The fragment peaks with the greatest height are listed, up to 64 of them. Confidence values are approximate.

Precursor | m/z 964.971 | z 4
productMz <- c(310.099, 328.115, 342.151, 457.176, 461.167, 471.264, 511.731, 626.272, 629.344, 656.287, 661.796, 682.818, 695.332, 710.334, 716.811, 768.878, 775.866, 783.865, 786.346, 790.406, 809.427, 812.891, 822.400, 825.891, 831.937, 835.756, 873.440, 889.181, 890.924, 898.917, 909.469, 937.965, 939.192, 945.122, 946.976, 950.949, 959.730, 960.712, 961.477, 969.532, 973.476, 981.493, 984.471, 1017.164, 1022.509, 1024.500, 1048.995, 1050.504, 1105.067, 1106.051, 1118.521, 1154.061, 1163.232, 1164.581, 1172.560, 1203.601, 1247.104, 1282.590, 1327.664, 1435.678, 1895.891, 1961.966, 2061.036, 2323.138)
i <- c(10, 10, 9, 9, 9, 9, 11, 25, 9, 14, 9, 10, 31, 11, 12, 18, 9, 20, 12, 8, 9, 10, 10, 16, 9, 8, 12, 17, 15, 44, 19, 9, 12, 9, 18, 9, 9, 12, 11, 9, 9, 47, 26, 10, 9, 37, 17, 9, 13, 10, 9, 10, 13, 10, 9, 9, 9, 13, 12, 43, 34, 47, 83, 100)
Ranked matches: {"LSHDELLTDPDQAVDFVAQTGVDALAIAMGTSHGAYK": 0.90}
Calculated monoisotopic mass: 3855.8625 Da | Share of listed intensity explained: 56% | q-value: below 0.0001 | From protein: Fructose-1,6-bisphosphate aldolase (CCNA_03360, A0A0H3CBD8) | Residues: 166-202 | Organism: Caulobacter vibrioides | Precursor neutral mass: 3855.855 Da
Ion assignments: 328.115 is int. DPD, 511.731 is y10++, 626.272 is int. PDQAVD, 682.818 is b12++, 695.332 is b6, 790.406 is b7-H2O, 822.400 is y17-H2O++, 873.440 is y18-NH3++, 898.917 is b16++, 909.469 is b8, 945.122 is y28+++, 960.712 is p-NH3++++, 981.493 is y20++, 1017.164 is y30+++, 1022.509 is y21-NH3++, 1024.500 is b9, 1118.521 is y11-NH3, 1247.104 is y25++, 1435.678 is b13, 1895.891 is b17, 1961.966 is y20, 2061.036 is y21, 2323.138 is y23

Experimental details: Taxon: Caulobacter vibrioides NA1000. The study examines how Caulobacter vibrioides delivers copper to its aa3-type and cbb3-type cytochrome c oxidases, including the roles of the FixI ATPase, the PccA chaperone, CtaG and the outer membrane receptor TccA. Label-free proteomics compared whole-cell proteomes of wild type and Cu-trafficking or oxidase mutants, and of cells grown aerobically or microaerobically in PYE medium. The sample: strain: NA1000; material: whole cells. The protein sample was treated with trypsin for digestion. The mass spectrometer was timsTOF Pro.